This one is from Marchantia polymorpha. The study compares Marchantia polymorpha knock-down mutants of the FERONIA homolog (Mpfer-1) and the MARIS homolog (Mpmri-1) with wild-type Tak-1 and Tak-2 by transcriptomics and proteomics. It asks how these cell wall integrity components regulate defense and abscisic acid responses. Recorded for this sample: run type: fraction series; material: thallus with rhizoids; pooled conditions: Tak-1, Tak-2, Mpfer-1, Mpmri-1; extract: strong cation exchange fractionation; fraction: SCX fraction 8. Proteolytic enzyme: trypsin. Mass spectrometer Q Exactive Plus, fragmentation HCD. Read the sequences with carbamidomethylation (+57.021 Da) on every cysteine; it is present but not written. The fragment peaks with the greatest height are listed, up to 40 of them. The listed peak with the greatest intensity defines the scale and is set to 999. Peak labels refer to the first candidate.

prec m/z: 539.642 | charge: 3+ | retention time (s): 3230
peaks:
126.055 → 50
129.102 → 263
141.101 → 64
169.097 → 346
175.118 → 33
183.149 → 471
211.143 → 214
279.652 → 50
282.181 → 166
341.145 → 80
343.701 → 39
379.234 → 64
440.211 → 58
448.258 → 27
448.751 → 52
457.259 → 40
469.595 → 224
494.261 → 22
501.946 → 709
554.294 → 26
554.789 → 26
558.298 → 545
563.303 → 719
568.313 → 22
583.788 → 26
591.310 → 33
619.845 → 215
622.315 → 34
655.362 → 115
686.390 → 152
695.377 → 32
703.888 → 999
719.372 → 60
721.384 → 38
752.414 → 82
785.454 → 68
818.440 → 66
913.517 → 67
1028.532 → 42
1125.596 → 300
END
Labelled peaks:
  141.101 int(PA-28)
  169.097 int(PA)
  175.118 y1
  183.149 a2
  211.143 b2
  279.652 y5^2
  282.181 int(PAL)
  341.145 int(PDQ)
  343.701 y6^2
  379.234 b4
  440.211 int(PDQV)
  448.258 y8-18^2
  448.751 y8-17^2
  457.259 y8^2
  469.595 y13^3
  494.261 int(PALPD)
  501.946 y14^3
  554.294 y10-18^2
  554.789 y10-17^2
  558.298 y5
  563.303 y10^2
  591.310 int(PPALPD)
  619.845 y11^2
  622.315 int(PALPDQ)
  655.362 y12^2
  686.390 y6
  695.377 y13-17^2
  703.888 y13^2
  752.414 y14^2
  785.454 y7
  913.517 y8
  1125.596 y10
Candidate peptides:
1. LPPALPDQVKPGQTR [near certain, 99%]
Explained intensity: 91%
Backbone bonds with an ion: 10 of 14
Organism: Marchantia polymorpha
Precursor neutral mass: 1615.904 Da